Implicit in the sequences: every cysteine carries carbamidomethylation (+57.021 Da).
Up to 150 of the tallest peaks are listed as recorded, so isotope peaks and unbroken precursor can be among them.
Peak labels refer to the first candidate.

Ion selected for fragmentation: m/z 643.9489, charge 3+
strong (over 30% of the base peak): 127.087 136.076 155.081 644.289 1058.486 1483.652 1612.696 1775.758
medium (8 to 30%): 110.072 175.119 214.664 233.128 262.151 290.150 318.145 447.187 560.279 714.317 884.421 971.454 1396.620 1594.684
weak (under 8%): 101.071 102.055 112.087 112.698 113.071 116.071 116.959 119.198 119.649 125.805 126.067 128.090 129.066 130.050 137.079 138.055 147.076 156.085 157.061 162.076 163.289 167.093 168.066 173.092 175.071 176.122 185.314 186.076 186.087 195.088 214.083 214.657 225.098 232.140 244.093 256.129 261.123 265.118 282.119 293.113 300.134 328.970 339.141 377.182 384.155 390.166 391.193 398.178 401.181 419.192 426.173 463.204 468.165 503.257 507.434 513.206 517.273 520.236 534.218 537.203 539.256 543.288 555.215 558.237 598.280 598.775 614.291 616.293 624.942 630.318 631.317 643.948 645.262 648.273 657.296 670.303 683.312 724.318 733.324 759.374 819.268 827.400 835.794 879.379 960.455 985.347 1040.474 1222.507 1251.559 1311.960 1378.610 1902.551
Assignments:
ion	m/z
y1 +R	175.119
y2 +S	262.151
y3 +E	391.193
y4 +Q[Deamidated]	520.236
y5 +H	657.296
y6 +G	714.317
y7 +L	827.400
y8 +G	884.421
y9 +S	971.454
y10 +S	1058.486
y11^2 +H	598.280
y13^2 +SG	670.303
y14 +G	1396.620
y15 +S	1483.652
y16 +E	1612.696
y17 +Y	1775.758
y18^3 +P	624.942
b2 +GP	155.081
b3 +Y	318.145
b4 +E	447.187
b5 +S	534.218
y10-H2O	1040.474
y14-H2O	1378.610
y15-H2O^2	733.324
y16-H2O	1594.684
y17-H2O^2	879.379
b3-H2O	300.134
a2	127.087
a3	290.150
a4	419.192
prec^3	643.948
SS-CO internal	147.076
SS-H2O internal	157.061
GH-CO internal	167.093
SS internal	175.071
GH internal	195.088
HS internal	225.098
PY-CO internal	233.128
PY internal	261.123
YE-CO internal	265.118
SGH internal	282.119
YE internal	293.113
GSGH internal	339.141
PYE internal	390.166
Imm-E	102.055
Imm-H	110.072
Imm-R-NH3	112.087
Imm-Y	136.076
a2 M+1	128.090
Imm-Y M+1	137.079
b2 M+1	156.085
y1 M+1	176.122
Sequence: GPYESGSGHSSGLGHQ[Deamidated]ESR - very high, 99%
Matched intensity: 71%; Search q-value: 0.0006

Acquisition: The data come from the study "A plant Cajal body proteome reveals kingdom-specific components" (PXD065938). Sample organism: Nicotiana benthamiana. Conditions of this sample: material: leaf; extract: streptavidin-enriched biotinylated proteins; treatment: biotin labelling; method: Q Exactive HF, top7; pooled peak list. The digesting enzyme was trypsin. Where isotope peaks gave a fragment's charge, it was converted to its singly charged m/z.